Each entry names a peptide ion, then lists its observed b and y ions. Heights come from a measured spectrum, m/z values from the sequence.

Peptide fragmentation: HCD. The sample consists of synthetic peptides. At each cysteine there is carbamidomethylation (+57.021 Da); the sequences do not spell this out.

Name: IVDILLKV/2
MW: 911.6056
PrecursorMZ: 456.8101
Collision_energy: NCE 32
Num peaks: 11
118.086 3 y1
213.160 51 b2
246.181 93 y2
328.187 54 b3
359.265 42 y3
441.271 39 b4
472.349 26 y4
554.355 15 b5
585.433 22 y5
700.460 100 y6
799.529 47 y7

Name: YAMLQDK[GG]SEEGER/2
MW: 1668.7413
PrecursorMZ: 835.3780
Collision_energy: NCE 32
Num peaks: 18
175.119 16 y1
235.108 91 b2
304.162 2 y2
361.183 32 y3
366.148 45 b3
479.232 6 b4
490.226 19 y4
596.265 5 y9++
607.291 3 b5
619.268 16 y5
652.807 14 y10++
706.300 54 y6
948.438 62 y7
1063.465 100 y8
1191.524 99 y9
1304.608 52 y10
1435.648 16 y11
1506.685 3 y12

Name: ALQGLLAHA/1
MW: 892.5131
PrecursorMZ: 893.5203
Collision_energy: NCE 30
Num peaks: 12
227.114 100 y2
298.151 55 y3
313.187 9 b3
370.208 30 b4
411.235 41 y4
483.293 45 b5
524.319 8 y5
581.341 13 y6
596.377 19 b6
667.414 26 b7
709.399 13 y7
804.473 34 b8

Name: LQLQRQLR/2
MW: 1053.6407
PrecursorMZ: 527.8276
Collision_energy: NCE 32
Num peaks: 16
175.119 95 y1
242.150 100 b2
288.203 10 y2
350.714 5 y5++
355.234 10 b3
384.230 8 b6++
407.256 14 y6++
416.262 17 y3
440.772 3 b7++
471.286 17 y7++
572.363 3 y4
639.394 14 b5
700.421 3 y5
767.452 19 b6
813.505 6 y6
880.536 48 b7

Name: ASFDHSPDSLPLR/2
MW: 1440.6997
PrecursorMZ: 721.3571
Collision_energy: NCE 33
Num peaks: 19
159.076 2 b2
175.119 10 y1
385.256 8 y3
421.172 2 b4
442.745 9 y8++
498.340 2 y4
511.275 9 y9++
558.231 9 b5
568.788 3 y10++
585.372 22 y5
642.323 4 y11++
645.263 11 b6
685.839 3 y12++
700.399 2 y6
797.452 44 y7
857.342 2 b8
884.484 100 y8
1021.543 8 y9
1136.569 3 y10

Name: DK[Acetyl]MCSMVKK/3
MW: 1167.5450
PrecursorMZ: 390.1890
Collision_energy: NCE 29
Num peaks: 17
147.113 83 y1
187.642 3 y3++
209.094 2 b3++
253.162 3 y4++
275.208 77 y2
286.140 100 b2
296.678 6 y5++
374.276 60 y3
376.693 75 y6++
417.180 34 b3
442.214 76 y7++
505.317 35 y4
527.266 11 y8++
577.211 6 b4
592.349 85 y5
752.379 97 y6
883.420 7 y7

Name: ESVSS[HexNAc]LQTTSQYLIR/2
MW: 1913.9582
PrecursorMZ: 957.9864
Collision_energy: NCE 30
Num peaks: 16
175.119 22 y1
217.082 9 b2
288.203 14 y2
316.150 9 b3
401.287 14 y3
403.182 6 b4
555.301 1 y9++
564.350 19 y4
611.843 2 y10++
692.409 11 y5
779.441 35 y6
880.489 49 y7
981.536 93 y8
1109.595 100 y9
1222.679 33 y10
1512.790 1 y11

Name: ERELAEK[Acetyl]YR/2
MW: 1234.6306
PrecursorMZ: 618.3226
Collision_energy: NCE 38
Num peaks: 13
175.119 100 y1
286.151 9 b2
300.161 16 b5++
338.182 12 y2
415.194 9 b3
508.288 23 y3
553.801 66 y8++
637.330 30 y4
708.367 59 y5
728.357 32 b6
821.452 32 y6
950.494 43 y7
1061.526 15 b8

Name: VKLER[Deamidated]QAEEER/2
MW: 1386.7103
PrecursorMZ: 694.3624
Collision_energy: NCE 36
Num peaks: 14
175.119 38 y1
228.171 64 b2
304.162 57 y2
341.255 39 b3
381.175 1 y6++
433.204 25 y3
470.297 12 b4
562.247 19 y4
633.284 56 y5
644.828 9 y10++
761.342 100 y6
918.428 11 y7
1047.470 13 y8
1160.554 17 y9

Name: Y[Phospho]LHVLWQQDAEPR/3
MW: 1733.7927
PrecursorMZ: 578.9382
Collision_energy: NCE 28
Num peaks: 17
175.119 5 y1
272.172 52 y2
357.121 2 b2
358.172 3 y6++
401.214 8 y3
446.710 21 b6++
472.251 40 y4
494.180 15 b3
510.739 6 b7++
574.768 2 b8++
587.278 68 y5
593.248 33 b4
706.332 100 b5
715.337 71 y6
843.396 6 y7
892.412 38 b6
1020.470 20 b7

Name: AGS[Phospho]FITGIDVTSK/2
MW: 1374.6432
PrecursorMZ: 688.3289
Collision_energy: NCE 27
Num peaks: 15
129.066 2 b2
147.113 9 y1
234.145 7 y2
296.064 6 b3
335.193 12 y3
434.261 6 y4
443.133 2 b4
467.266 3 y9++
549.288 18 y5
556.217 2 b5
662.372 7 y6
719.393 40 y7
820.441 100 y8
933.525 28 y9
1080.594 7 y10

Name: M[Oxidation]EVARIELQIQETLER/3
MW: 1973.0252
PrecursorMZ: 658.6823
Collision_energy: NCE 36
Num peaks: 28
175.119 39 y1
277.085 21 b2
302.150 4 b5++
304.162 12 y2
358.692 3 b6++
376.154 16 b3
417.246 14 y3
423.213 19 b7++
479.755 12 b8++
518.293 50 y4
543.784 9 b9++
603.292 7 b5
647.336 71 y5
716.376 4 b6
764.428 4 y12++
775.394 100 y6
799.947 36 y13++
845.419 39 b7
849.481 43 y14++
888.479 63 y7
914.002 15 y15++
958.503 32 b8
1016.537 13 y8
1086.561 32 b9
1129.621 8 y9
1199.645 4 b10
1258.664 3 y10
1371.748 2 y11